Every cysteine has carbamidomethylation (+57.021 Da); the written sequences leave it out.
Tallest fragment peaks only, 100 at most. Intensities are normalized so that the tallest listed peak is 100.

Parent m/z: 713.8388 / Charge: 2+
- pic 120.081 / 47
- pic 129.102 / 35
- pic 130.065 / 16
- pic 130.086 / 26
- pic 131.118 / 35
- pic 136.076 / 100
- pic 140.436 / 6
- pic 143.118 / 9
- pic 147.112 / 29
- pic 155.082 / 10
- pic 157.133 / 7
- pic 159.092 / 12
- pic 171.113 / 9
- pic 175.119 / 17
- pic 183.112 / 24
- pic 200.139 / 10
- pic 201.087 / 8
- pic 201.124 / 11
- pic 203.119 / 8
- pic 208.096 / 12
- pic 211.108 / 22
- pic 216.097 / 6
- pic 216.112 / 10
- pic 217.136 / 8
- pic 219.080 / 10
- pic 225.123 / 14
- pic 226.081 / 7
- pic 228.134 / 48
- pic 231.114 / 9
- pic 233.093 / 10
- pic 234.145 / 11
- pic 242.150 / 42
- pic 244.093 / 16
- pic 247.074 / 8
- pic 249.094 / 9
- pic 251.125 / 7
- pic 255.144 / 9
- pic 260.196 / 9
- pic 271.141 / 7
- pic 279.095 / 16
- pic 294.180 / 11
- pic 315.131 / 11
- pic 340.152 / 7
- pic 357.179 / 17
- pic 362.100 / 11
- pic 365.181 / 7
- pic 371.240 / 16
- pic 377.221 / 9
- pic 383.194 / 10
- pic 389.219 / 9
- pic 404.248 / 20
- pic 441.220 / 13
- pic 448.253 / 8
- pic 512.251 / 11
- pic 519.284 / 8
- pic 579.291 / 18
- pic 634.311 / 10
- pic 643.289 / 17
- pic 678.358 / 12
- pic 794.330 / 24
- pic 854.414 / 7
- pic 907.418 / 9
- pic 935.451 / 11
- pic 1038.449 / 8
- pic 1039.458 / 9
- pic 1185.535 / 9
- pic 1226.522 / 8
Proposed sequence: LQFMLCDDGSIK (prob. 99%)
Mods: only the fixed ones | Error: -0.1 ppm | Matched intensity: 30% | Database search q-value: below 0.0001 | From protein: Recombination-associated protein RdgC (rdgC, B4F2X9) | Residues: 240-251 | Species: Proteus mirabilis | Order not fixed by the main ion series: L1-Q2, G9-S10
Labelled peaks: 120.081: imm. F; 242.150: b2; 129.102: y1-H2O; 147.112: y1; 130.086: y1-NH3; 794.330: y7; 404.248: y4; 225.123: b2-NH3; 634.311: y6; 1185.535: y10; 1039.458: y9 isotope; 260.196: y2; 389.219: b3; 907.418: y8; 1038.449: y9; 519.284: y5

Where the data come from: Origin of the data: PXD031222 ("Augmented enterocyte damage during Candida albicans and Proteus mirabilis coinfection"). Species listed for the study: Candida albicans and Proteus mirabilis HI4320. Protein digestion was performed with trypsin. Analysis was carried out on Q Exactive HF.